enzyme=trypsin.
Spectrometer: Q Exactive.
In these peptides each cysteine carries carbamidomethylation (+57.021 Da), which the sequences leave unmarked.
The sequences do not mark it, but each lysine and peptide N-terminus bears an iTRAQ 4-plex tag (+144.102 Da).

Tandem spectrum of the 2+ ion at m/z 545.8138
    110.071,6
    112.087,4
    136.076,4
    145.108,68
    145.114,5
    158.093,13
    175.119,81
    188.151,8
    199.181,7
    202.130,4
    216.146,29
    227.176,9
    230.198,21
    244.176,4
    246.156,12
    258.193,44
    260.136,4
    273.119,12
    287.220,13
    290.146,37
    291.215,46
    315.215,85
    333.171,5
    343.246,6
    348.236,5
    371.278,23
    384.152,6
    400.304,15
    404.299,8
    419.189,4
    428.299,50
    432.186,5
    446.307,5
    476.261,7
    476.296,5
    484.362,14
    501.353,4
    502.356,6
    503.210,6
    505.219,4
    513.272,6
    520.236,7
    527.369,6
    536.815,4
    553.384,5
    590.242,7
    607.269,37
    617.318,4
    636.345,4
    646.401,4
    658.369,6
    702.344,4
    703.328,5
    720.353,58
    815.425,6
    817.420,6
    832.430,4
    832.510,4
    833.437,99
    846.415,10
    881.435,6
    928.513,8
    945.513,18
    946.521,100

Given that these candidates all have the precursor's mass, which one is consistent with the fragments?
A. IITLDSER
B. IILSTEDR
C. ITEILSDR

Answer: B
How many b and y ions does each candidate match? 5 for A, 10 for B and 4 for C.

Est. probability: 99%
Peak identities: Imm-R-17 (112.09), intact tag (145.11), y1-17 (158.09), y1 (175.12), IL-28 internal (199.18), IL internal (227.18), a1 (230.20), b1 (258.19), y2-17 (273.12), y2 (290.15), b2 (371.28), y3 (419.19), b3 (484.36), y4-17 (503.21), y4 (520.24), prec-18^2 (536.82), b4-18 (553.38), y5-17 (590.24), y5 (607.27), y6-18 (702.34), y6-17 (703.33), y6 (720.35), y7-18 (815.43), y7 (833.44)